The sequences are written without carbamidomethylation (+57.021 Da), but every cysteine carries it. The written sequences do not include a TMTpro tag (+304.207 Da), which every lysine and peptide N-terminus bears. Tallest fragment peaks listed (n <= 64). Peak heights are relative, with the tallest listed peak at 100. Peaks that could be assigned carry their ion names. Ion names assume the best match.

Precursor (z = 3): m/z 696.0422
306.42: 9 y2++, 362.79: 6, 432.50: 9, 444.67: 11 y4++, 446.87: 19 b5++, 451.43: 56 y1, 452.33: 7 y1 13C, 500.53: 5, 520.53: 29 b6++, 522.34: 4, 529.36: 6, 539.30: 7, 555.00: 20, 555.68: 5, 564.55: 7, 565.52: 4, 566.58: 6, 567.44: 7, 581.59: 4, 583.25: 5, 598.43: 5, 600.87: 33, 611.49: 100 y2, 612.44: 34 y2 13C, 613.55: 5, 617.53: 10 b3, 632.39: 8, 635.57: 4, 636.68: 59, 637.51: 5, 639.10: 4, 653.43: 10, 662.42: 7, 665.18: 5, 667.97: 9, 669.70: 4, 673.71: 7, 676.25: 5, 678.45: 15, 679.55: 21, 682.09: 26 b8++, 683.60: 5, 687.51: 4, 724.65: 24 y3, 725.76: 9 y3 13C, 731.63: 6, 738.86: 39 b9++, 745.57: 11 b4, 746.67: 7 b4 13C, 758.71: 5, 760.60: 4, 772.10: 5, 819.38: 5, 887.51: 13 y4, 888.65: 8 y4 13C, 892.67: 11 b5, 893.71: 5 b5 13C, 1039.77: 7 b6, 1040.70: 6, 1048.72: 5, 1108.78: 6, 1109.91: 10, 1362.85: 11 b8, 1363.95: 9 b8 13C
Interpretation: QALQFFCYICK (99%)
Formula: C84[13C]14H150N18[15N]4O23S2
Calculated monoisotopic mass: 2085.1037 Da
Precursor error: +0.5 ppm
Organism: Homo sapiens
Measured neutral mass: 2085.105 Da
Order not shown by the fragments: Q1-L3

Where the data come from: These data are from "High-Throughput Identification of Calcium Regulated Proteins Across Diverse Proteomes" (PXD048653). Species sampled: Homo sapiens. Sample details: strain: HEK293T; material: cell lysate, soluble fraction after heating; treatment: thermal gradient 42-62 °C (PISA). The sample was digested using trypsin. The instrument in this experiment was Orbitrap Eclipse; ions were fragmented by CID. Expect fragment mass errors of up to 0.5 m/z.